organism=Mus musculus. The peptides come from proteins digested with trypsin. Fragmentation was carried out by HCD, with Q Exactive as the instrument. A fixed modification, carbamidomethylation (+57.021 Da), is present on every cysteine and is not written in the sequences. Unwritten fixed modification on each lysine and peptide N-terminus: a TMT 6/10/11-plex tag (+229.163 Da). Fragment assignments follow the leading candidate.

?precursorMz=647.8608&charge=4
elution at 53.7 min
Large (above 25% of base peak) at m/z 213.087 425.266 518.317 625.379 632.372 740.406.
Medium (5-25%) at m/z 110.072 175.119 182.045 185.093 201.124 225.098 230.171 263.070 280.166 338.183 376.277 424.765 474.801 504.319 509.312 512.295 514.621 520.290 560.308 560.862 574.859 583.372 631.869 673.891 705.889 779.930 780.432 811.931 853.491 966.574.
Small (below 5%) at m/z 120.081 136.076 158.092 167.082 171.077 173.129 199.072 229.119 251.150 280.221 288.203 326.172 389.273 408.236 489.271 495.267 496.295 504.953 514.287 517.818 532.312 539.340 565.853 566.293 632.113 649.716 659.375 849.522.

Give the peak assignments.
110.072 -> Imm-H; 120.081 -> Imm-F; 158.092 -> y1-NH3; 173.129 -> internal SI-CO; 175.119 -> y1; 185.093 -> internal PD-CO; 201.124 -> internal SI; 213.087 -> internal PD; 225.098 -> internal SH; 229.119 -> internal ID; 230.171 -> whole tag; 251.150 -> internal HL; 263.070 -> internal DM(+15.99); 288.203 -> y2; 326.172 -> internal PDL; 338.183 -> internal ISH; 408.236 -> y3-NH3; 425.266 -> y3; 474.801 -> b4²⁺; 495.267 -> y4-NH3; 509.312 -> b5-H2O²⁺; 512.295 -> y4; 518.317 -> b5²⁺; 565.853 -> b6-H2O²⁺; 574.859 -> b6²⁺; 625.379 -> y5; 632.372 -> b7²⁺; 705.889 -> b8²⁺; 740.406 -> y6; 811.931 -> b10²⁺; 849.522 -> b3; 853.491 -> y7; 966.574 -> y8

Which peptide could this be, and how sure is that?
KFDVSIDM(+15.99)PDLLDISHLR, 99%

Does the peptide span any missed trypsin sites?
missed=1; after K1.